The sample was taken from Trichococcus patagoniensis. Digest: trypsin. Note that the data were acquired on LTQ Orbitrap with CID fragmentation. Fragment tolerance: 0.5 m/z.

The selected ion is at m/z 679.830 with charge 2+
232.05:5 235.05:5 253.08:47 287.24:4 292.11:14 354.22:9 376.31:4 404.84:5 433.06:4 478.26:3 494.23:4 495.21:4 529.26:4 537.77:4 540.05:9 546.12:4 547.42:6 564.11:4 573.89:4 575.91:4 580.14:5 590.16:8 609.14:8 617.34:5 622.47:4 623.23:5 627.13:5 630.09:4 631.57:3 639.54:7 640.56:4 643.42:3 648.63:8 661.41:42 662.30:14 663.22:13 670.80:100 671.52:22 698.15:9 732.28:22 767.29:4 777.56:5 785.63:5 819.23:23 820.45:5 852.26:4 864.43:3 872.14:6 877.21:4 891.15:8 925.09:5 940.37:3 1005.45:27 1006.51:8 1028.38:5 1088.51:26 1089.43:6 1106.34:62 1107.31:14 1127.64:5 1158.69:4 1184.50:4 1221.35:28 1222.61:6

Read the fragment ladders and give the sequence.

Precursor neutral mass is 1357.645 Da (m/z 679.830, charge state 2+).

y series, C-terminal residue first, counted from water plus a proton (19.018):
y2 232.05: +213.03 = a mass that would fit G + R, or N + V
y(n) 661.41: +429.36 = unidentified residues
y(n) 732.28: +70.87 = A
y(n) 819.23: +86.95 = S
y(n) 1005.45: +186.22 = W
y(n) 1106.34: +100.89 = T
y(n) 1221.35: +115.01 = D
Last y -> MH+ (whole peptide): 137.30 = H

b ions read from the N-terminal end; the starting point is a proton (1.007):
b2 253.08: +252.07 = a mass that would fit D + H
b3 354.22: +101.14 = T
b4 540.05: +185.83 = W
b5 627.13: +87.08 = S
b6 698.15: +71.02 = A
b8 872.14: +173.99 = a gap consistent with S + S
b(n) 1184.50: +312.36 = a gap consistent with R + R
From the end of the b ladder to the whole peptide (MH+, less water): 156.14 = R

Given the precursor mass, the b ion at 872.14 and the y ion at 232.05 break bonds that are 255.47 apart: a mass that would fit R + V
Given the precursor mass, the b ion at 1184.50 and the y ion at 232.05 break bonds that are 56.89 apart: G

That gives HDTWSA<173.99><255.47>GR; these steps do not settle the rest.

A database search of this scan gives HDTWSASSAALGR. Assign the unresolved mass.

SS accounts for the 173.99 gap (calc. 174.064).
AAL accounts for the 255.47 gap (calc. 255.158).
Its calculated mass is 1357.637 Da, and the precursor gives 1357.645.

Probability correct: 0.99
Labelled peaks:
  670.80 p-H2O 2+
  1106.34 y11
  253.08 b2
  661.41 y7
  1221.35 y12
  1005.45 y10
  1088.51 y11-H2O
  819.23 y9
  671.52 p-NH3 2+
  732.28 y8
  662.30 y7 isotope
  1107.31 y11 isotope
  540.05 b4
  354.22 b3
  698.15 b6
  1006.51 y10 isotope
  609.14 b5-H2O
  872.14 b8
  235.05 b2-H2O
  627.13 b5
  232.05 y2
  1184.50 b12
  767.29 b7-H2O